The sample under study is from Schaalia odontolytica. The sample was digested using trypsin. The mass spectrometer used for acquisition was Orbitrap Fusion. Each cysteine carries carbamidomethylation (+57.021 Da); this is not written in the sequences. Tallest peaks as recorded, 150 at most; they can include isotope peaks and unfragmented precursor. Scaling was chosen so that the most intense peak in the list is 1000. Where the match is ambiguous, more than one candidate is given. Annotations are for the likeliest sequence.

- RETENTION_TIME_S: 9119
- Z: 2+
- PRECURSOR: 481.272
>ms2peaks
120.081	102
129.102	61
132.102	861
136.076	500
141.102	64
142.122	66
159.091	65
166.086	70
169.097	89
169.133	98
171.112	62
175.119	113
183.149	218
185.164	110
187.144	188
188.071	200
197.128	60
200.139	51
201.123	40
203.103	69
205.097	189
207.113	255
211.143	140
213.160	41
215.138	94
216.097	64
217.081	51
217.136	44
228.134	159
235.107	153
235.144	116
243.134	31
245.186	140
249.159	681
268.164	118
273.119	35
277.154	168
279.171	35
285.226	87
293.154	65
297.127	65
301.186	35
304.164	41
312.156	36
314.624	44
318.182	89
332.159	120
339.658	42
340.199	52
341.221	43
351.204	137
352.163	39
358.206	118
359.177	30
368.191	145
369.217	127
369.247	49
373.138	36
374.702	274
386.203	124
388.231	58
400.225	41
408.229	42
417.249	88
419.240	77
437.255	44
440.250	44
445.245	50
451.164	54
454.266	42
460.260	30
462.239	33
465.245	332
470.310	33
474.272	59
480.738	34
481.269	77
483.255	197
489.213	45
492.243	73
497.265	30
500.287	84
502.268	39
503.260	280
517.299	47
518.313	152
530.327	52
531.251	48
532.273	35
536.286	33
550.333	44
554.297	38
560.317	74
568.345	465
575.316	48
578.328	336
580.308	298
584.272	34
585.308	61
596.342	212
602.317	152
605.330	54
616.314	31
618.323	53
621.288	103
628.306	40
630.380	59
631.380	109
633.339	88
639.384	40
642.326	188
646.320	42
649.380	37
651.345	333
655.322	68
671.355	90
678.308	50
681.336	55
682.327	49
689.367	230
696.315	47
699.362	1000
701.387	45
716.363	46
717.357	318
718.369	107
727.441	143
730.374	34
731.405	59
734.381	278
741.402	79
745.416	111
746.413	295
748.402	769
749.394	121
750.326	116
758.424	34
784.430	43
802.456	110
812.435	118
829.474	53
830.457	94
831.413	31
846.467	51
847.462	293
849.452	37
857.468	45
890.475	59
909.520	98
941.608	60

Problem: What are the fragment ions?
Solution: y1 +L = 132.102, y2 +L = 245.186, y6 = 517.299, y7 +L = 630.380, y8 +P = 727.441, b2 +YA = 235.107, b3 +P = 332.159, b4 +L = 445.245, b5 +G = 502.268, b8 +TGG = 717.357, y4-H2O = 341.221, b6-H2O = 585.308, b7-H2O = 642.326, b9-H2O = 812.435, a2 = 207.113, a3 = 304.164, a4 = 417.249, a5 = 474.272, a8 = 689.367, parent 2+ = 481.269, imm. Y = 136.076

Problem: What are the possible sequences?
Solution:
- YAPLGTGGLL: 98%

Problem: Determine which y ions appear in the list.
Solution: y1, y2, y6, y7 and y8.

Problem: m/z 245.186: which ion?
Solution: The m/z 245.186 peak is y2, meaning the last 2 residues (LL), charge 1+.

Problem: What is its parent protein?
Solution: O-acetylhomoserine aminocarboxypropyltransferase (APY09_04090, A0A0V8RZL9), residues 344 to 353 (shared; other genes: 3).

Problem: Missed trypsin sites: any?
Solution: There are none.